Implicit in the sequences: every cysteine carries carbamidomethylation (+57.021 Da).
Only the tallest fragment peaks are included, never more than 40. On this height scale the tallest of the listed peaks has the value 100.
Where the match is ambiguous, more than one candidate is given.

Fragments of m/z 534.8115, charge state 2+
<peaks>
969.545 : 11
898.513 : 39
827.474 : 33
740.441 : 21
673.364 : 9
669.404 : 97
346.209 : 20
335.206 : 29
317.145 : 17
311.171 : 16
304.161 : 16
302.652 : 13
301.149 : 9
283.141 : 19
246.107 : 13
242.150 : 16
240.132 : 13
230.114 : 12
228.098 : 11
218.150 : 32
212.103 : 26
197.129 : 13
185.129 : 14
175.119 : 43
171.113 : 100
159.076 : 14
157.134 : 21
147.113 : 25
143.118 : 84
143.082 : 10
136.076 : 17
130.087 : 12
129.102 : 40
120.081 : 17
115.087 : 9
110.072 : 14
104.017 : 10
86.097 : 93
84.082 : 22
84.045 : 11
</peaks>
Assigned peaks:
* 175.12 = y_1 +R
* 669.40 = y_6
* 335.21 = y_6^2
* 740.44 = y_7 +A
* 827.47 = y_8 +S
* 898.51 = y_9 +A
* 969.55 = y_10 +A
* 171.11 = b_2 +VA
* 242.15 = b_3 +A
* 311.17 = b_4-H2O
* 143.12 = a_2
* 115.09 = AA-CO internal
* 143.08 = AA internal
* 159.08 = AS internal
* 212.10 = PN internal
* 230.11 = AAS internal
* 283.14 = APN internal
* 301.15 = AASA internal
* 86.10 = imm(L/I)
Rank 1: VAASAPNGILR
Conf.: 0.99
Molecular formula: C46H81N15O14; Calculated mass: 1067.6087 Da; Precursor error: -0.3 ppm; Intensity explained: 65%; Bonds covered: 6 of 10; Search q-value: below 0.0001; Protein: Clathrin heavy chain (EmuJ_000122200, A0A087VZ25); Location: 383-393; Species: Echinococcus multilocularis; Order taken from the database: P6-L10

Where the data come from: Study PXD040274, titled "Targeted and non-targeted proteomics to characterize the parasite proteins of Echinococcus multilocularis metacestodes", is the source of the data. The sample comes from Echinococcus multilocularis. Experimental condition: material: metacestode vesicle tissue; method: nanoLC C18, Q Exactive, data-dependent label-free. Proteolytic enzyme: trypsin. The data were collected using HCD fragmentation.